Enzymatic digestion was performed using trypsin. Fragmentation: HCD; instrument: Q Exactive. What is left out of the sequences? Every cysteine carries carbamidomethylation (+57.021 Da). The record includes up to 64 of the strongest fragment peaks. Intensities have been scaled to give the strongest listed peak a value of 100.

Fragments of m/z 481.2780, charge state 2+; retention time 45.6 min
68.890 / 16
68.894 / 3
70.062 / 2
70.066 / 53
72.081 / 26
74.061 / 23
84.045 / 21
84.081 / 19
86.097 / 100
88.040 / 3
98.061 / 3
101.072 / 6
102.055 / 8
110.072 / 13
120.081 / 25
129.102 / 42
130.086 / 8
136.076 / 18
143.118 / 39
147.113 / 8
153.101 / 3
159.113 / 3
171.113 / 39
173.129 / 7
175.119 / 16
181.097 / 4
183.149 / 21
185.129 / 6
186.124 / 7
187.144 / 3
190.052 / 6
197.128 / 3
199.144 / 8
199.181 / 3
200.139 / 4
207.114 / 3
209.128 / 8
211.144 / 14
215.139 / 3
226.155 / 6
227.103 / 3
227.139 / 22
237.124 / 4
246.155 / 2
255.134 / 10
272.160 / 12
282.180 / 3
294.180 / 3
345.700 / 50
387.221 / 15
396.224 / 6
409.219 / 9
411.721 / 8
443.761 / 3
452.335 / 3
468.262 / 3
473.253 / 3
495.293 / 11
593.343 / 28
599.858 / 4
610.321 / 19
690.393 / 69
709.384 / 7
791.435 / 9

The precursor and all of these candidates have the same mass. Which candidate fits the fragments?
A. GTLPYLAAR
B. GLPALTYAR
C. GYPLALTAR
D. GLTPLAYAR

D - GLTPLAYAR. Ion matches (b and y): 6 for A, 6 for B, 2 for C and 10 for D.

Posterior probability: 99%
Labelled peaks: 70.066 imm(P) | 74.061 imm(T) | 86.097 imm(L/I) | 136.076 imm(Y) | 143.118 a2 | 153.101 b2-H2O | 171.113 b2 | 175.119 y1 | 183.149 int. PL-CO | 185.129 int. LA | 187.144 int. LT-CO | 197.128 int. LT-H2O | 211.144 int. PL | 215.139 int. LT | 246.155 y2 | 272.160 b3 | 282.180 int. PLA | 345.700 y6(2+) | 387.221 y7-H2O(2+) | 396.224 y7(2+) | 409.219 y3 | 443.761 y8-H2O(2+) | 593.343 y5 | 690.393 y6 | 791.435 y7